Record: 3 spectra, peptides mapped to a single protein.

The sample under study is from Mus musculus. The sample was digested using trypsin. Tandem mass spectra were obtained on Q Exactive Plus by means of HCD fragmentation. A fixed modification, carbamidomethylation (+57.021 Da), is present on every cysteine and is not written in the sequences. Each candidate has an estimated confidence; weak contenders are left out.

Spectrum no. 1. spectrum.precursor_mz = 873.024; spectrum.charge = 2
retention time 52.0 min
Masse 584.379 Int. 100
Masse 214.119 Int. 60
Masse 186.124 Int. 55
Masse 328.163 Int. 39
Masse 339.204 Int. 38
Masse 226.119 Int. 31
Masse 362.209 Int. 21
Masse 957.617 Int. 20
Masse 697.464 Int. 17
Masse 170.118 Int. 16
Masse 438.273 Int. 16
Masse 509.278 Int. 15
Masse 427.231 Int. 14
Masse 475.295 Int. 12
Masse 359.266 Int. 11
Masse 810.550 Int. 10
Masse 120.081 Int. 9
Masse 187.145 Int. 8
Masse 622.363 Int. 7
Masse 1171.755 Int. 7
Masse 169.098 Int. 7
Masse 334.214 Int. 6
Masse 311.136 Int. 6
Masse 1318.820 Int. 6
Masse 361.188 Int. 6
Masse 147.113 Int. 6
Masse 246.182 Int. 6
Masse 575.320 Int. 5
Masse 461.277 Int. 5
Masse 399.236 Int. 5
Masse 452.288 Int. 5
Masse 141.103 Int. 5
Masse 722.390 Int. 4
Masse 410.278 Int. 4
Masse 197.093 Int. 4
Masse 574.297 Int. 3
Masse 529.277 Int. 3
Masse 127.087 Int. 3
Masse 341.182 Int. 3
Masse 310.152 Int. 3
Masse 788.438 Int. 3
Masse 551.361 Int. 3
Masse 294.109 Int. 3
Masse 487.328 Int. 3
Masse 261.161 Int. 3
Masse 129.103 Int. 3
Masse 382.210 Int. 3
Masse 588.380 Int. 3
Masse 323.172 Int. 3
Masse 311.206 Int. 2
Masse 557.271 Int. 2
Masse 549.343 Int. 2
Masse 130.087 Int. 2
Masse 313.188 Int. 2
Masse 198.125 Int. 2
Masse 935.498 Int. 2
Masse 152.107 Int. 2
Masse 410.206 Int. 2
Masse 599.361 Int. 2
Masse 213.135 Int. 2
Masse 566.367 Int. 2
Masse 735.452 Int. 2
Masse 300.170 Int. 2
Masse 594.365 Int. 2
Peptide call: NVNVFK[hydroxyisobutyryl]FIIPQIVK
Chance of being right: 90%
Assignments:
Masse 584.379 Int. 100 [y5]
Masse 214.119 Int. 60 [b2]
Masse 186.124 Int. 55 [a2]
Masse 328.163 Int. 39 [b3]
Masse 339.204 Int. 38 [int IPQ]
Masse 226.119 Int. 31 [int PQ]
Masse 362.209 Int. 21 [int FK[hydroxyisobutyryl]]
Masse 957.617 Int. 20 [y8]
Masse 697.464 Int. 17 [y6]
Masse 170.118 Int. 16 [none]
Masse 438.273 Int. 16 [int PQIV]
Masse 509.278 Int. 15 [int FK[hydroxyisobutyryl]F]
Masse 427.231 Int. 14 [b4]
Masse 475.295 Int. 12 [int K[hydroxyisobutyryl]FI]
Masse 359.266 Int. 11 [y3]
Masse 810.550 Int. 10 [y7]
Masse 120.081 Int. 9 [immonium F]
Masse 187.145 Int. 8 [none]
Masse 622.363 Int. 7 [int FK[hydroxyisobutyryl]FI]
Masse 1171.755 Int. 7 [y9]
Masse 169.098 Int. 7 [none]
Masse 334.214 Int. 6 [int FK[hydroxyisobutyryl]-CO]
Masse 311.136 Int. 6 [b3-NH3]
Masse 1318.820 Int. 6 [y10]
Masse 361.188 Int. 6 [int NVF]
Masse 147.113 Int. 6 [y1]
Masse 246.182 Int. 6 [y2]
Masse 575.320 Int. 5 [int NVFK[hydroxyisobutyryl]]
Masse 461.277 Int. 5 [int VFK[hydroxyisobutyryl]]
Masse 399.236 Int. 5 [a4]
Masse 452.288 Int. 5 [int IIPQ]
Masse 141.103 Int. 5 [none]
Masse 722.390 Int. 4 [none]
Masse 410.278 Int. 4 [none]
Masse 197.093 Int. 4 [b2-NH3]
Masse 574.297 Int. 3 [b5]
Masse 529.277 Int. 3 [none]
Masse 127.087 Int. 3 [none]
Masse 341.182 Int. 3 [none]
Masse 310.152 Int. 3 [b3-H2O]
Masse 788.438 Int. 3 [b6]
Masse 551.361 Int. 3 [none]
Masse 294.109 Int. 3 [none]
Masse 487.328 Int. 3 [y4]
Masse 261.161 Int. 3 [int FI]
Masse 129.103 Int. 3 [y1-H2O]
Masse 382.210 Int. 3 [none]
Masse 588.380 Int. 3 [int K[hydroxyisobutyryl]FII]
Masse 323.172 Int. 3 [none]
Masse 311.206 Int. 2 [none]
Masse 557.271 Int. 2 [b5-NH3]
Masse 549.343 Int. 2 [none]
Masse 130.087 Int. 2 [y1-NH3]
Masse 313.188 Int. 2 [int VNV]
Masse 198.125 Int. 2 [int PQ-CO]
Masse 935.498 Int. 2 [b7]
Masse 152.107 Int. 2 [none]
Masse 410.206 Int. 2 [b4-NH3]
Masse 599.361 Int. 2 [none]
Masse 213.135 Int. 2 [none]
Masse 566.367 Int. 2 [none]
Masse 735.452 Int. 2 [none]
Masse 300.170 Int. 2 [a3]
Masse 594.365 Int. 2 [none]

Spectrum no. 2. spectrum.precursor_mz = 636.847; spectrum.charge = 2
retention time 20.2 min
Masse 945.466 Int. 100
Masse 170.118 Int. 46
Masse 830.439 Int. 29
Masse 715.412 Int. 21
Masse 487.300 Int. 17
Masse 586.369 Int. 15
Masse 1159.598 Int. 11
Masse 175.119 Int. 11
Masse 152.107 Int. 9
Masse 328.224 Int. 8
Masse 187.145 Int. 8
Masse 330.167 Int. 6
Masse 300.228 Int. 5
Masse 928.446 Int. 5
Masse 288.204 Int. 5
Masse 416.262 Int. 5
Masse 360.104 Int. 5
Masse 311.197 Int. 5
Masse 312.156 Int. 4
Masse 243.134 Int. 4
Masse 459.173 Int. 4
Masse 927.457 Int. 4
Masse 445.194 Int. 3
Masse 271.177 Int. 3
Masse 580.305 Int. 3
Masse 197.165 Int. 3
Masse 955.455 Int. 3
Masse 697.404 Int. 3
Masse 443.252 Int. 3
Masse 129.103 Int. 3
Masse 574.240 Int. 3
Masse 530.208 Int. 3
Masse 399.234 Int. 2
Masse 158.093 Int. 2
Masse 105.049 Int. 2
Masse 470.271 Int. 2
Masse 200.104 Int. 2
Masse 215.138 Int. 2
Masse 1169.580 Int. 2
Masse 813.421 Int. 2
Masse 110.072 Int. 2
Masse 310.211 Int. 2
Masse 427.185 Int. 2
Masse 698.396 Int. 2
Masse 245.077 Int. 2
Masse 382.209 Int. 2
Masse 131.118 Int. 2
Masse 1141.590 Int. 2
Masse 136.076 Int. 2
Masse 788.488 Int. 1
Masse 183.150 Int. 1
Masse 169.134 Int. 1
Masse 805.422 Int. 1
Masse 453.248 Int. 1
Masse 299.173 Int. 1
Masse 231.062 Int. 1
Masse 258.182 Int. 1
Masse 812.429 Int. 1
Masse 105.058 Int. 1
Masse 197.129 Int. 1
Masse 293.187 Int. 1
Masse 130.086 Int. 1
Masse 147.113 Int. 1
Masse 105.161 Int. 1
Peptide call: LK[hydroxyisobutyryl]DDEVAQLR
Chance of being right: 90%
Assignments:
Masse 945.466 Int. 100 [y8]
Masse 170.118 Int. 46 [none]
Masse 830.439 Int. 29 [y7]
Masse 715.412 Int. 21 [y6]
Masse 487.300 Int. 17 [y4]
Masse 586.369 Int. 15 [y5]
Masse 1159.598 Int. 11 [y9]
Masse 175.119 Int. 11 [y1]
Masse 152.107 Int. 9 [none]
Masse 328.224 Int. 8 [b2]
Masse 187.145 Int. 8 [none]
Masse 330.167 Int. 6 [int K[hydroxyisobutyryl]D]
Masse 300.228 Int. 5 [a2]
Masse 928.446 Int. 5 [y8-NH3]
Masse 288.204 Int. 5 [y2]
Masse 416.262 Int. 5 [y3]
Masse 360.104 Int. 5 [int DDE]
Masse 311.197 Int. 5 [b2-NH3]
Masse 312.156 Int. 4 [none]
Masse 243.134 Int. 4 [none]
Masse 459.173 Int. 4 [int DDEV]
Masse 927.457 Int. 4 [y8-H2O]
Masse 445.194 Int. 3 [int K[hydroxyisobutyryl]DD]
Masse 271.177 Int. 3 [y2-NH3]
Masse 580.305 Int. 3 [y9++]
Masse 197.165 Int. 3 [none]
Masse 955.455 Int. 3 [none]
Masse 697.404 Int. 3 [y6-H2O]
Masse 443.252 Int. 3 [b3]
Masse 129.103 Int. 3 [none]
Masse 574.240 Int. 3 [int K[hydroxyisobutyryl]DDE]
Masse 530.208 Int. 3 [none]
Masse 399.234 Int. 2 [y3-NH3]
Masse 158.093 Int. 2 [y1-NH3]
Masse 105.049 Int. 2 [none]
Masse 470.271 Int. 2 [y4-NH3]
Masse 200.104 Int. 2 [int AQ]
Masse 215.138 Int. 2 [none]
Masse 1169.580 Int. 2 [none]
Masse 813.421 Int. 2 [none]
Masse 110.072 Int. 2 [none]
Masse 310.211 Int. 2 [b2-H2O]
Masse 427.185 Int. 2 [none]
Masse 698.396 Int. 2 [none]
Masse 245.077 Int. 2 [int DE]
Masse 382.209 Int. 2 [none]
Masse 131.118 Int. 2 [none]
Masse 1141.590 Int. 2 [y9-H2O]
Masse 136.076 Int. 2 [none]
Masse 788.488 Int. 1 [none]
Masse 183.150 Int. 1 [none]
Masse 169.134 Int. 1 [none]
Masse 805.422 Int. 1 [none]
Masse 453.248 Int. 1 [none]
Masse 299.173 Int. 1 [int VAQ]
Masse 231.062 Int. 1 [int DD]
Masse 258.182 Int. 1 [none]
Masse 812.429 Int. 1 [y7-H2O]
Masse 105.058 Int. 1 [none]
Masse 197.129 Int. 1 [none]
Masse 293.187 Int. 1 [none]
Masse 130.086 Int. 1 [none]
Masse 147.113 Int. 1 [none]
Masse 105.161 Int. 1 [none]

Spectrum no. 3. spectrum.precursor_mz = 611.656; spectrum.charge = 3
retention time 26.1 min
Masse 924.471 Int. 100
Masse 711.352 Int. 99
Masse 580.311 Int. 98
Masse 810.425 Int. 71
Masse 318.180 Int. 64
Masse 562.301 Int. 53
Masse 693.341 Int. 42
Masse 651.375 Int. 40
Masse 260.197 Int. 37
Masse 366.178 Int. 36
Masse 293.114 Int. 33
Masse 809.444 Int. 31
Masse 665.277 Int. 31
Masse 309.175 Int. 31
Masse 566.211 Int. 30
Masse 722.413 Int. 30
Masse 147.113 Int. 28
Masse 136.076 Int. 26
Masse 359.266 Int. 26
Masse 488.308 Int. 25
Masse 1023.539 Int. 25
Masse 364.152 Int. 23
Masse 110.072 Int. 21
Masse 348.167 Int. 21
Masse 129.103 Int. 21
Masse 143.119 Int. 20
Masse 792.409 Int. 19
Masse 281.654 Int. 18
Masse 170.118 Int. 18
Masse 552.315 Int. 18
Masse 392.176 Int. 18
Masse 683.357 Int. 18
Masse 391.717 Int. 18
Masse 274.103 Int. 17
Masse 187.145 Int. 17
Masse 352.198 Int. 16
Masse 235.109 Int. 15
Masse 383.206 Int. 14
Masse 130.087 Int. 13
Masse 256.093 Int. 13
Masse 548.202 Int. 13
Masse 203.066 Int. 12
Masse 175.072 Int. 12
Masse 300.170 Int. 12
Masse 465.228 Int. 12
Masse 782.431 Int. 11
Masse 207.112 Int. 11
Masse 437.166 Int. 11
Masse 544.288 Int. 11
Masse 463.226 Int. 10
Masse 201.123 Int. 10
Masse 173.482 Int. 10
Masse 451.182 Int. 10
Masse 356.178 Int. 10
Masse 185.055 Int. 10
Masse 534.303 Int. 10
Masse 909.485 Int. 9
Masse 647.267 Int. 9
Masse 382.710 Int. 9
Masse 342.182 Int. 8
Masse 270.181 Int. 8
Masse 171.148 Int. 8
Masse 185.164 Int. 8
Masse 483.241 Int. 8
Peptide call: EVHK[hydroxyisobutyryl]MVVDSAYEVIK
Chance of being right: 90%
Assignments:
Masse 924.471 Int. 100 [y8]
Masse 711.352 Int. 99 [b5]
Masse 580.311 Int. 98 [b4]
Masse 810.425 Int. 71 [b6]
Masse 318.180 Int. 64 [none]
Masse 562.301 Int. 53 [b4-H2O]
Masse 693.341 Int. 42 [b5-H2O]
Masse 651.375 Int. 40 [y5]
Masse 260.197 Int. 37 [y2]
Masse 366.178 Int. 36 [b3]
Masse 293.114 Int. 33 [int YE]
Masse 809.444 Int. 31 [y7]
Masse 665.277 Int. 31 [none]
Masse 309.175 Int. 31 [none]
Masse 566.211 Int. 30 [none]
Masse 722.413 Int. 30 [y6]
Masse 147.113 Int. 28 [y1]
Masse 136.076 Int. 26 [immonium Y]
Masse 359.266 Int. 26 [y3]
Masse 488.308 Int. 25 [y4]
Masse 1023.539 Int. 25 [y9]
Masse 364.152 Int. 23 [int AYE]
Masse 110.072 Int. 21 [immonium H]
Masse 348.167 Int. 21 [b3-H2O]
Masse 129.103 Int. 21 [y1-H2O]
Masse 143.119 Int. 20 [none]
Masse 792.409 Int. 19 [b6-H2O]
Masse 281.654 Int. 18 [b4-H2O++]
Masse 170.118 Int. 18 [none]
Masse 552.315 Int. 18 [a4]
Masse 392.176 Int. 18 [none]
Masse 683.357 Int. 18 [a5]
Masse 391.717 Int. 18 [none]
Masse 274.103 Int. 17 [int DSA]
Masse 187.145 Int. 17 [none]
Masse 352.198 Int. 16 [int HK[hydroxyisobutyryl]]
Masse 235.109 Int. 15 [int AY]
Masse 383.206 Int. 14 [none]
Masse 130.087 Int. 13 [y1-NH3]
Masse 256.093 Int. 13 [int DSA-H2O]
Masse 548.202 Int. 13 [none]
Masse 203.066 Int. 12 [int DS]
Masse 175.072 Int. 12 [int DS-CO]
Masse 300.170 Int. 12 [none]
Masse 465.228 Int. 12 [none]
Masse 782.431 Int. 11 [a6]
Masse 207.112 Int. 11 [int AY-CO]
Masse 437.166 Int. 11 [int DSAY]
Masse 544.288 Int. 11 [none]
Masse 463.226 Int. 10 [none]
Masse 201.123 Int. 10 [a2]
Masse 173.482 Int. 10 [none]
Masse 451.182 Int. 10 [int SAYE]
Masse 356.178 Int. 10 [b5++]
Masse 185.055 Int. 10 [int DS-H2O]
Masse 534.303 Int. 10 [none]
Masse 909.485 Int. 9 [b7]
Masse 647.267 Int. 9 [none]
Masse 382.710 Int. 9 [none]
Masse 342.182 Int. 8 [none]
Masse 270.181 Int. 8 [none]
Masse 171.148 Int. 8 [none]
Masse 185.164 Int. 8 [none]
Masse 483.241 Int. 8 [int HK[hydroxyisobutyryl]M]

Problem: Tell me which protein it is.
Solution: L-lactate dehydrogenase B chain (Ldhb, P16125).

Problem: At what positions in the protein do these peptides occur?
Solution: NVNVFKFIIPQIVK (114-127), EVHKMVVDSAYEVIK (230-244), LKDDEVAQLR (309-318).

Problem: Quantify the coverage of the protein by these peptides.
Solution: 39 of 334 residues covered (12%).